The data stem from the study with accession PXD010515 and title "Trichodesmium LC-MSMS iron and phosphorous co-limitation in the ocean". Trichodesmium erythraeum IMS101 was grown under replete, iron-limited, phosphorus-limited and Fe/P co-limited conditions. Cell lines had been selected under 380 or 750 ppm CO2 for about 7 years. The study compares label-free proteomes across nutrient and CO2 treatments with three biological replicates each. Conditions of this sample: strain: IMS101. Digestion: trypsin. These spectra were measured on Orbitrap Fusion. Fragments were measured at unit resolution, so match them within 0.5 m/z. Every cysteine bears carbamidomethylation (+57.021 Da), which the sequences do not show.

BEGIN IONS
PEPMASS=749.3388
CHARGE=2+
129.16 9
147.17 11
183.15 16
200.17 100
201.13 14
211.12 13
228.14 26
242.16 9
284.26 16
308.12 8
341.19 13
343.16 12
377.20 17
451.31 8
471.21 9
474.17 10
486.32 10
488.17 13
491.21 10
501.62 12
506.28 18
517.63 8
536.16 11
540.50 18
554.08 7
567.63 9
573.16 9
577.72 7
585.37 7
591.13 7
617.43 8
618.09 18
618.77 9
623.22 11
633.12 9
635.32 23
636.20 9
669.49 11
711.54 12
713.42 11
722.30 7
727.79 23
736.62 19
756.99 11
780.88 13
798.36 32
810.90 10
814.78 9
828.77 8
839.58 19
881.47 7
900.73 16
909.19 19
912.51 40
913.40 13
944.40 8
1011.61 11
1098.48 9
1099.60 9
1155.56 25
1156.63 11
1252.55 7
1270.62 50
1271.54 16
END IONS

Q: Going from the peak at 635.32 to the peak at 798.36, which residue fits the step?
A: Gap 163.04: tyrosine (Y), residue mass 163.06.

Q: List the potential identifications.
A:
1. NLDGSVNYEETEK [firm, 99%]

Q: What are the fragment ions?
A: {"147.17": "y1", "377.20": "y3", "506.28": "y4", "635.32": "y5", "798.36": "y6", "912.51": "y7", "1011.61": "y8", "1098.48": "y9", "1155.56": "y10", "1270.62": "y11", "228.14": "b2", "343.16": "b3", "129.16": "y1-H2O", "1252.55": "y11-H2O", "211.12": "b2-NH3", "200.17": "a2", "636.20": "y5 M+1", "913.40": "y7 M+1", "1156.63": "y10 M+1", "1271.54": "y11 M+1"}

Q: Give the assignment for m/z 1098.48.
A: The peak at m/z 1098.48 comes from y9, that is, the last 9 residues (SVNYEETEK), charge 1+.